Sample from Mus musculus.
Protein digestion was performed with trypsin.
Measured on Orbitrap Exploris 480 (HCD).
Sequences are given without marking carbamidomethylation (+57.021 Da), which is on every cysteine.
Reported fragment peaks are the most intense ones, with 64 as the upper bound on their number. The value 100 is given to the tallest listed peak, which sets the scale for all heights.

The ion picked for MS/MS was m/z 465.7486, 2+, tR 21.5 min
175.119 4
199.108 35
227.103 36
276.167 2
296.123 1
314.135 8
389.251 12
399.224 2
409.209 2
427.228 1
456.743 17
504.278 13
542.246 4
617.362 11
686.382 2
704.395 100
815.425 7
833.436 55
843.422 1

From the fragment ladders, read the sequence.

Precursor m/z 465.7486, charge 2+, neutral mass 929.483 Da.

y series, C-terminal residue first, counted from water plus a proton (19.018):
y1 175.119: +156.101 = R
y2 276.167: +101.048 = T
y3 389.251: +113.084 = L/I
y4 504.278: +115.027 = D
y5 617.362: +113.084 = L/I
y6 704.395: +87.033 = S
y7 833.436: +129.041 = E
MH+ exceeds the last y ion by 97.05, corresponding to P

b ions read from the N-terminal end; the starting point is a proton (1.007):
b2 227.103: +226.096 = a mass that would fit E + P
b3 314.135: +87.032 = S
b5 542.246: +228.111 = a mass that would fit D + L/I, or E + V, or M + P
What is left from the last b ion to MH+ less water: 370.23 = a gap of unknown composition

The peptide comes out as PESLDLTR, calculated mass 929.482 Da. The mass differences alone cannot distinguish L from I.

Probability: 99%
Peak annotations: 175.119 [y1], 276.167 [y2], 389.251 [y3], 504.278 [y4], 617.362 [y5], 704.395 [y6], 833.436 [y7], 227.103 [b2], 314.135 [b3], 542.246 [b5], 686.382 [y6-18], 815.425 [y7-18], 296.123 [b3-18], 409.209 [b4-18], 199.108 [a2], 456.743 [p-18(2+)]